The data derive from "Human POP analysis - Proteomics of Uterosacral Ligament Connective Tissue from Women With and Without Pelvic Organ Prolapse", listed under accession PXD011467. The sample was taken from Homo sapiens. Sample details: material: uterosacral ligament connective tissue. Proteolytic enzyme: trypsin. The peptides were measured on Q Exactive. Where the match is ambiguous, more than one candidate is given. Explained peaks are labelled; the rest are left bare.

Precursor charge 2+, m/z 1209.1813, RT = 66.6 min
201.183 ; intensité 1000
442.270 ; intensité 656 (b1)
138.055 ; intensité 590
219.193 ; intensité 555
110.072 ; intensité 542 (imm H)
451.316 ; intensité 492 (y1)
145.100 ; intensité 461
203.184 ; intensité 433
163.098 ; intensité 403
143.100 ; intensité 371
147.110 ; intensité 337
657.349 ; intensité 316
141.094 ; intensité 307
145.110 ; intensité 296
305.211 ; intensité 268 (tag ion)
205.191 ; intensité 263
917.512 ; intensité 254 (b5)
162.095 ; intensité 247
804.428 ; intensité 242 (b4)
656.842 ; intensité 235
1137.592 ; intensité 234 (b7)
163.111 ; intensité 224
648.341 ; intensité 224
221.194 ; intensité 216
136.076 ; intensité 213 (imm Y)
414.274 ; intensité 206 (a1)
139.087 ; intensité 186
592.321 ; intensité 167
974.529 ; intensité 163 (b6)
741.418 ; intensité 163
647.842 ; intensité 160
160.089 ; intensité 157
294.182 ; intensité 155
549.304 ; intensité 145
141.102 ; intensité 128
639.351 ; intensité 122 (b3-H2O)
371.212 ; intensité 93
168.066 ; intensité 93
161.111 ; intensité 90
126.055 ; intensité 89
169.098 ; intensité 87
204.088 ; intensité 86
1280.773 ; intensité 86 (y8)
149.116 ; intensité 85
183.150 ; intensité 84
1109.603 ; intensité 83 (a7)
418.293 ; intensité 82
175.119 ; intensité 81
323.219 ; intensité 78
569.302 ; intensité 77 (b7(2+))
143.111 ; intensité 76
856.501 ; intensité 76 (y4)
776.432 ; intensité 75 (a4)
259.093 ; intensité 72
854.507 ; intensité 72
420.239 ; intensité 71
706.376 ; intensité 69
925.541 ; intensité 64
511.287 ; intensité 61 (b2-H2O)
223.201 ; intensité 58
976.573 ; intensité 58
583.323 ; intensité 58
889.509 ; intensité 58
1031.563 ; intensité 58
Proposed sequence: [iTRAQ8plex]-HSQFIGYPITLYLEK[iTRAQ8plex], 0.65; alternatively [iTRAQ8plex]-HSQFLGYPITLYLEK[iTRAQ8plex], 0.30
Mass alone cannot separate the I and L versions.